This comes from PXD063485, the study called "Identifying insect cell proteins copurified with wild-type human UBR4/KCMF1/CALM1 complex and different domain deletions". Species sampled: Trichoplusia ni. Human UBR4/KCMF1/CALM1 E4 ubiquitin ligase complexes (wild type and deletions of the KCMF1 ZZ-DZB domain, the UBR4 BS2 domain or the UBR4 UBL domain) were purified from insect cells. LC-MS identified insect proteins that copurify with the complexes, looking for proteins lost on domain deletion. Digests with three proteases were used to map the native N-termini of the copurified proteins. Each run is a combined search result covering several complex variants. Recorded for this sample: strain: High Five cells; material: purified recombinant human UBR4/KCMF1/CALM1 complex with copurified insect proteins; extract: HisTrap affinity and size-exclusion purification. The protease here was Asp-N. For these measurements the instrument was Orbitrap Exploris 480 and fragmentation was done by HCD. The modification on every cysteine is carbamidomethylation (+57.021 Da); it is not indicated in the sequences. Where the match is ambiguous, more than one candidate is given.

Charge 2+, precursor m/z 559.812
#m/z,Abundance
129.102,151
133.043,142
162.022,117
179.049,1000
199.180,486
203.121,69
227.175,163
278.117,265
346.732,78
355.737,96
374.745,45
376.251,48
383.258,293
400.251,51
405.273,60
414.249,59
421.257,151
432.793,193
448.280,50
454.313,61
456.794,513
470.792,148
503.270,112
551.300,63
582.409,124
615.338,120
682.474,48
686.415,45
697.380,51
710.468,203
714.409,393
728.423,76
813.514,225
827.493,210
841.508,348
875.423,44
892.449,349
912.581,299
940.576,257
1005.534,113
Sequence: LLARKQMVC
Est. probability: 99%
Modifications: only the fixed ones
Molecular formula: C47H87N15O12S2
Calculated mass: 1117.6100 Da
Explained intensity: 65%
Cleavages seen: 7 of 8
Neutral mass: 1117.609 Da
Interpreted peaks:
  179.049 y1
  278.117 y2
  892.449 y7
  1005.534 y8
  503.270 y8²⁺
  227.175 b2
  454.313 b4
  582.409 b5
  710.468 b6
  355.737 b6²⁺
  841.508 b7
  421.257 b7²⁺
  940.576 b8
  470.792 b8²⁺
  875.423 y7-NH3
  346.732 b6-H2O²⁺
  199.180 a2
  682.474 a6
  813.514 a7
  912.581 a8
  551.300 precursor-NH3²⁺
  133.043 immonium C(cam)